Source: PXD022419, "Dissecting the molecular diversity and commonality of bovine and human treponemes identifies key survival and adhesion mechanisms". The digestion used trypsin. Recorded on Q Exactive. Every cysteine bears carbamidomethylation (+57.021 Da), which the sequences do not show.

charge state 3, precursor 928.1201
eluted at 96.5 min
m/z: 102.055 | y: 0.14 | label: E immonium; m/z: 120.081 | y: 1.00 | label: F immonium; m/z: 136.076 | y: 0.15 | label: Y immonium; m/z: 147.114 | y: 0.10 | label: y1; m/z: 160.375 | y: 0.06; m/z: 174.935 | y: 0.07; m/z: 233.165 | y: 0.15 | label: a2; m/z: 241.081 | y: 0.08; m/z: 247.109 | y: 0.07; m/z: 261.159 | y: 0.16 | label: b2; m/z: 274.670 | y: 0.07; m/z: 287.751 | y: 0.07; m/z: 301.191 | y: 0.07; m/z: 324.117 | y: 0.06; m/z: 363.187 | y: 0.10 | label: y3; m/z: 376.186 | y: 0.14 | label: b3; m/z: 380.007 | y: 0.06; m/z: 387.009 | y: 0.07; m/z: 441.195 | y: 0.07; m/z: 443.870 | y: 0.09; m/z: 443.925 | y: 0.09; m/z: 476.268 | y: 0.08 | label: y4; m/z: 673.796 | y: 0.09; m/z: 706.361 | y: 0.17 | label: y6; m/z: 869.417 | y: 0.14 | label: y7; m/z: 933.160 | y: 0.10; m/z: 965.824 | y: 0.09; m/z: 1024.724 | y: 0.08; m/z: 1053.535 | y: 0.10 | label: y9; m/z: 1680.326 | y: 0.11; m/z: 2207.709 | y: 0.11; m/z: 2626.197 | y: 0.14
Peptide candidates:
1) FLDAYAGLEEETAAFTALYTELSEK (prob. 90%)
Chemical formula: C127H188N26O44
Backbone bonds with an ion: 8 of 24
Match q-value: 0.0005
Measured neutral mass: 2781.338 Da
Stretches of unproven order: F1-L2, A4-T16, A17-L18, T20-E21, S23-E24